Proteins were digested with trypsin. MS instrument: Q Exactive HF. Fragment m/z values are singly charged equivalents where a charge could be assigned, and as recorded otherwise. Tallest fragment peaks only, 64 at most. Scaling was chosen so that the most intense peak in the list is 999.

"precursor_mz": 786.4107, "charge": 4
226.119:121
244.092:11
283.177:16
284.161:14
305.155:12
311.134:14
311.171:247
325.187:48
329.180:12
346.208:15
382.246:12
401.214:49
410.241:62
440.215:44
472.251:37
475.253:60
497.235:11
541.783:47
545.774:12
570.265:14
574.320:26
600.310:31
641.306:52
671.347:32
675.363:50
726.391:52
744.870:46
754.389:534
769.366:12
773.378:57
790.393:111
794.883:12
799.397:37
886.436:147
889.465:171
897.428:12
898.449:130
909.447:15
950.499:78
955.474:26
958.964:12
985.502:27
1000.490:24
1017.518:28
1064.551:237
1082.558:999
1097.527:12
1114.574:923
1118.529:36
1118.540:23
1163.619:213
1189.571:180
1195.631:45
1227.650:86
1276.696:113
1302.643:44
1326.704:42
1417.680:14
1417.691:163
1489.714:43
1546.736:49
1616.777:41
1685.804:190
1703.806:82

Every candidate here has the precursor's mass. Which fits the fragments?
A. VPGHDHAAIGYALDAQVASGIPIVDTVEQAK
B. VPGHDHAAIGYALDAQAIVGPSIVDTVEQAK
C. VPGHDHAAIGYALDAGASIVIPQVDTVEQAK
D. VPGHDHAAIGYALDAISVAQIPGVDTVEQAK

Select C (VPGHDHAAIGYALDAGASIVIPQVDTVEQAK).

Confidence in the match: firm, 99%
Matched peaks: 226.119 (int PQ); 244.092 (int DAG); 325.187 (int PQV); 329.180 (y(3)-NH3); 346.208 (y(3)); 440.215 (int PQVD); 475.253 (y(4)); 574.320 (y(5)); 675.363 (y(6)); 744.870 (b(15)++); 773.378 (b(16)++); 790.393 (y(7)); 889.465 (y(8)); 898.449 (b(9)); 955.474 (b(10)); 1000.490 (y(9)-NH3); 1017.518 (y(9)); 1097.527 (y(10)-NH3); 1114.574 (y(10)); 1118.540 (b(11)); 1189.571 (b(12)); 1227.650 (y(11)); 1302.643 (b(13)); 1326.704 (y(12)); 1417.691 (b(14)); 1616.777 (b(17)); 1685.804 (b(18)-H2O); 1703.806 (b(18))